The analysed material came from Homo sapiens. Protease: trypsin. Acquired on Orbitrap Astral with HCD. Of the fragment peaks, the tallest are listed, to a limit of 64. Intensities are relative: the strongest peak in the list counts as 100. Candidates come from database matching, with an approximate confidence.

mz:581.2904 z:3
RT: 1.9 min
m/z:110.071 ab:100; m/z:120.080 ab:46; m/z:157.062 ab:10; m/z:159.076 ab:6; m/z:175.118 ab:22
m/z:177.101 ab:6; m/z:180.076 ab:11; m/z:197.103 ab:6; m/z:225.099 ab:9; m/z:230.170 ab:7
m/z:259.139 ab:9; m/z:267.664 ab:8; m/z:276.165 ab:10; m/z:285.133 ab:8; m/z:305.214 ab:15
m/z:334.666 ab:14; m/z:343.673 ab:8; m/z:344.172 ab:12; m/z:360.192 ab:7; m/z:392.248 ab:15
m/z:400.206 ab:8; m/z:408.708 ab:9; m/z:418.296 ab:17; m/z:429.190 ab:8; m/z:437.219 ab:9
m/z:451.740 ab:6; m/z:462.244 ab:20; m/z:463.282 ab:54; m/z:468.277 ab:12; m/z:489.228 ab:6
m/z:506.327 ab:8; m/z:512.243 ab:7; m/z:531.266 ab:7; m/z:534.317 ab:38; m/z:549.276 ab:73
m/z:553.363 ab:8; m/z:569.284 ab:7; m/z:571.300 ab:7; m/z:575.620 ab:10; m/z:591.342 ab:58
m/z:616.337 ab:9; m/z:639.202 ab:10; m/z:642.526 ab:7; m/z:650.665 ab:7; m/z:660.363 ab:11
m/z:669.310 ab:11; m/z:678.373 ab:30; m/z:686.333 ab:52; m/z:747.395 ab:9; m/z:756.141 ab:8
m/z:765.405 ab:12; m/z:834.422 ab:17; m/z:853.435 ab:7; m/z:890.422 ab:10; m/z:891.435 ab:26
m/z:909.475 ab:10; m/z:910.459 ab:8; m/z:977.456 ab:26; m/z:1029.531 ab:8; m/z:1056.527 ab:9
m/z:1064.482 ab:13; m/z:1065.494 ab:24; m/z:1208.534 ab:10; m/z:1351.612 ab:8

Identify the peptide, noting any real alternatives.
(+304.21)-SAAGSSSGFHSWTR
Certainty: 99%
Competing matches: none found

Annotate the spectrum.
y1+ = 175.118 | y2+ = 276.165 | y3+ = 462.244 | y4+ = 549.276 | y5+ = 686.333 | y5++ = 343.673 | y7+ = 890.422 | y8+ = 977.456 | y8++ = 489.228 | y9+ = 1064.482 | y11+ = 1208.534 | b1+ = 392.248 | b2+ = 463.282 | b3+ = 534.317 | b4+ = 591.342 | b5+ = 678.373 | b6+ = 765.405 | b9+ = 1056.527 | y2-NH3+ = 259.139 | y4-H2O+ = 531.266 | y5-NH3+ = 669.310 | y5-H2O++ = 334.666 | b5-H2O+ = 660.363 | b6-H2O+ = 747.395 | b7-H2O+ = 834.422 | b8-H2O+ = 891.435 | a3+ = 506.327 | precursor-NH3+++ = 575.620 | int(HS-CO) = 197.103 | int(HS) = 225.099 | int(FH) = 285.133 | H immonium = 110.071 | F immonium = 120.080 | cleaved tag = 305.214

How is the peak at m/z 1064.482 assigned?
m/z 1064.482 represents y9+, namely the last 9 residues (SSGFHSWTR), charge 1+.

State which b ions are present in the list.
b1, b2, b3, b4, b5, b6 and b9.

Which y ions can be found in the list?
y1, y2, y3, y4, y5, y7, y8, y9 and y11.